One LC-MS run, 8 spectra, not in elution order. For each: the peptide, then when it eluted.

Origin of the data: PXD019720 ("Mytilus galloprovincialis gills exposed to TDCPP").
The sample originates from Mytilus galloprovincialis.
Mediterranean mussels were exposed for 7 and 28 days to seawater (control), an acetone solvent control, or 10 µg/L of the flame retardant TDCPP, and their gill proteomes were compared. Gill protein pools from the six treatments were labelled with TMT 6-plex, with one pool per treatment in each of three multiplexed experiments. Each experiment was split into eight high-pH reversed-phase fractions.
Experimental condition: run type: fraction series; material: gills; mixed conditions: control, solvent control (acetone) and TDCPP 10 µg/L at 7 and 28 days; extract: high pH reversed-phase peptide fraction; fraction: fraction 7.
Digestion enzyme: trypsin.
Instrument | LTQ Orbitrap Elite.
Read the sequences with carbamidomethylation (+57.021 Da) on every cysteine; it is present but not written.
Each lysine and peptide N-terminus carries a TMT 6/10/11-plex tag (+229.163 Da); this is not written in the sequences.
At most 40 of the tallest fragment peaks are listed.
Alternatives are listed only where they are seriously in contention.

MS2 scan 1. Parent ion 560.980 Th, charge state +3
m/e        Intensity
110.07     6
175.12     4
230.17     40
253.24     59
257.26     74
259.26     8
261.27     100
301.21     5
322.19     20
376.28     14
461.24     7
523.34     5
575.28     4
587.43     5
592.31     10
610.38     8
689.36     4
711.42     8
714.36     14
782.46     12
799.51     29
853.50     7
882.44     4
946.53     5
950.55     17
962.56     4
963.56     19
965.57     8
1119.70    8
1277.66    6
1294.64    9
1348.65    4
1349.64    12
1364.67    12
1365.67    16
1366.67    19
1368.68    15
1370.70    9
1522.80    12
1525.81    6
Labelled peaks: y1 = 376.28 | y2 = 523.34 | y3 = 610.38 | y4 = 711.42 | y5 = 782.46 | y6 = 853.50 | y7 = 950.55 | b1 = 301.21 | b2 = 461.24 | b3 = 575.28 | b4-NH3 = 714.36 | b6-NH3 = 882.44 | cleaved tag = 230.17
Sequence: ACNRPAATSFK
Confidence: 99%
Retention time: 56.7 min

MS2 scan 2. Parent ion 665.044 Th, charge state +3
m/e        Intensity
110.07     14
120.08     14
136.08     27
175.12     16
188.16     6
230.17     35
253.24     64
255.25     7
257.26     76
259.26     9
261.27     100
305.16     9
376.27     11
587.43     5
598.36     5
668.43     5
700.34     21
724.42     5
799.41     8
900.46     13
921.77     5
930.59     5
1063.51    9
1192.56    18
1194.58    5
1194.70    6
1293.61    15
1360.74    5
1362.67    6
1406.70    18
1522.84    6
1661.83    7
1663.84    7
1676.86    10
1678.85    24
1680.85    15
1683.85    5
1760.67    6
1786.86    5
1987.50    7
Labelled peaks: y1 = 175.12 | y5 = 700.34 | y6 = 799.41 | y7 = 900.46 | y8 = 1063.51 | y9 = 1192.56 | y10 = 1293.61 | y11 = 1406.70 | b1 = 587.43 | b4 = 930.59 | b6 = 1194.70 | y2-NH3 = 305.16 | imm. F = 120.08 | imm. Y = 136.08 | cleaved tag = 230.17
Sequence: KITEYTVNTYFR
Confidence: 99%
Retention time: 123.0 min

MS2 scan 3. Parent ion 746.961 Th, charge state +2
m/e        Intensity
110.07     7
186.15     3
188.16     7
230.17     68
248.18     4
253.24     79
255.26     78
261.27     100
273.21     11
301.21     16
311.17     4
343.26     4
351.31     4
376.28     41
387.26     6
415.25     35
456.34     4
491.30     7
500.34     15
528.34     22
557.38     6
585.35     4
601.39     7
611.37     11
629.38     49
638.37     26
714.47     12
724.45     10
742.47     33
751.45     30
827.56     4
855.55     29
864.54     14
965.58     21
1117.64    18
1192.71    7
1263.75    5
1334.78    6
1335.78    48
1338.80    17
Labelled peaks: y1 = 376.28 | y2 = 491.30 | y3 = 638.37 | y4 = 751.45 | y5 = 864.54 | y6 = 965.58 | y8 = 1192.71 | b1 = 301.21 | b2 = 415.25 | b3 = 528.34 | b4 = 629.38 | b5 = 742.47 | b6 = 855.55 | b8 = 1117.64 | b4-H2O = 611.37 | b5-H2O = 724.45 | a1 = 273.21 | a2 = 387.26 | a3 = 500.34 | a4 = 601.39 | a5 = 714.47 | a6 = 827.56 | cleaved tag = 230.17
Sequence: ANLTILFDK
Confidence: 99%
Retention time: 166.7 min

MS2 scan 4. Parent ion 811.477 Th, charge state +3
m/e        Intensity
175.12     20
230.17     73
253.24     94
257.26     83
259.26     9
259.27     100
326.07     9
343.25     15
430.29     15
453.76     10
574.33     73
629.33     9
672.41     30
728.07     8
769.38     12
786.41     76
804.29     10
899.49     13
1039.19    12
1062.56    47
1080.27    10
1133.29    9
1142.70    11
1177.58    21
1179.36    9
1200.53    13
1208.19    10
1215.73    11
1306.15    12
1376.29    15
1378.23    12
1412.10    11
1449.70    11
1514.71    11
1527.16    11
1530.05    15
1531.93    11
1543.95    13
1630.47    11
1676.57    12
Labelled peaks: y1 = 175.12 | y5 = 574.33 | y7 = 786.41 | y8 = 899.49 | y9 = 1062.56 | y10 = 1177.58 | b1 = 343.25 | b2 = 430.29 | b4 = 672.41 | y7-NH3 = 769.38 | cleaved tag = 230.17
Sequence: LSLELLKDYIPDSLAQR
Confidence: 99%
Retention time: 203.6 min

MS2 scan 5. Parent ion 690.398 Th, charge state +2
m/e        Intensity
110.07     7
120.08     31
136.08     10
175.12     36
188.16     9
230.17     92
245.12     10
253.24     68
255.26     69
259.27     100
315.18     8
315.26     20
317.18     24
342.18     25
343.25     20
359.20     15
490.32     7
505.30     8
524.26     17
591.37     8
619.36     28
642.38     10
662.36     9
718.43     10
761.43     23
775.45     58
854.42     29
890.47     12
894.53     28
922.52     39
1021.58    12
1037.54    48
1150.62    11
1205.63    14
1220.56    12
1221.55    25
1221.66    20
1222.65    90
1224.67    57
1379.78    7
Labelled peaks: y1 = 175.12 | y3 = 359.20 | y6 = 662.36 | y7 = 761.43 | y8 = 890.47 | y9 = 1037.54 | b1 = 343.25 | b2 = 490.32 | b3 = 619.36 | b4 = 718.43 | b5 = 775.45 | b6 = 922.52 | b7 = 1021.58 | y2-NH3 = 245.12 | y3-NH3 = 342.18 | a1 = 315.26 | a3 = 591.37 | a6 = 894.53 | imm. F = 120.08 | cleaved tag = 230.17
Sequence: IFEVGFVPSR
Confidence: 99%
Retention time: 160.5 min

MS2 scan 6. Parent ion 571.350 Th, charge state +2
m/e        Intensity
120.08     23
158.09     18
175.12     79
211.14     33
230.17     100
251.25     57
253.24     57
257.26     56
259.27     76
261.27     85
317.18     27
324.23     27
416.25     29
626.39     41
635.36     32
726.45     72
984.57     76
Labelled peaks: y1 = 175.12 | y6 = 726.45 | b1 = 416.25 | b3 = 626.39 | y1-NH3 = 158.09 | internal PLI = 324.23 | cleaved tag = 230.17
Sequence: WPLIIDR
Confidence: 90%
Retention time: 156.3 min

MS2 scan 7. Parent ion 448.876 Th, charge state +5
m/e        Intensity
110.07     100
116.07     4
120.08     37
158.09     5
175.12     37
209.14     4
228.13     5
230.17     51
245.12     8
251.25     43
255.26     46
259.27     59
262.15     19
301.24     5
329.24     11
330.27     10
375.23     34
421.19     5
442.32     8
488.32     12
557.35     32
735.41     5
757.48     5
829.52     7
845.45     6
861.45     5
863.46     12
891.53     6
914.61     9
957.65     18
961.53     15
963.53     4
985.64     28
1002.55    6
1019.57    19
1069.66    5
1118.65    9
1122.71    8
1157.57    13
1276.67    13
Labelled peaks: y1 = 175.12 | y3 = 421.19 | y5 = 891.53 | y7 = 1118.65 | b1 = 329.24 | b2 = 442.32 | b3 = 557.35 | b4 = 914.61 | b5 = 985.64 | b6 = 1122.71 | y1-NH3 = 158.09 | y6-NH3 = 1002.55 | a1 = 301.24 | a5 = 957.65 | imm. H = 110.07 | cleaved tag = 230.17
Sequence: VLDKAHVQLKMDR
Confidence: 99%
Retention time: 95.1 min

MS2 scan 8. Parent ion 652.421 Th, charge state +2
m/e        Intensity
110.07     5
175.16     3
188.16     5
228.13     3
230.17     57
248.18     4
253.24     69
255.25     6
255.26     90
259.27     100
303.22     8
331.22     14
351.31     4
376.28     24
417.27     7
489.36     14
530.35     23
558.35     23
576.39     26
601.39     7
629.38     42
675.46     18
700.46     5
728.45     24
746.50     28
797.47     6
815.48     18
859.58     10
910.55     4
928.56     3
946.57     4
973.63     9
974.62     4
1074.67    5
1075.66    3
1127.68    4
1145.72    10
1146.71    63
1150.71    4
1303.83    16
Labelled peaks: y1 = 376.28 | y2 = 489.36 | y3 = 576.39 | y4 = 675.46 | y5 = 746.50 | y6 = 859.58 | y7 = 973.63 | b1 = 331.22 | b3 = 558.35 | b4 = 629.38 | b5 = 728.45 | b6 = 815.48 | b7 = 928.56 | b6-H2O = 797.47 | b7-H2O = 910.55 | a1 = 303.22 | a2 = 417.27 | a3 = 530.35 | a4 = 601.39 | a5 = 700.46 | precursor = 1303.83 | cleaved tag = 230.17
Sequence: TNIAVSLK
Confidence: 99%
Retention time: 109.2 min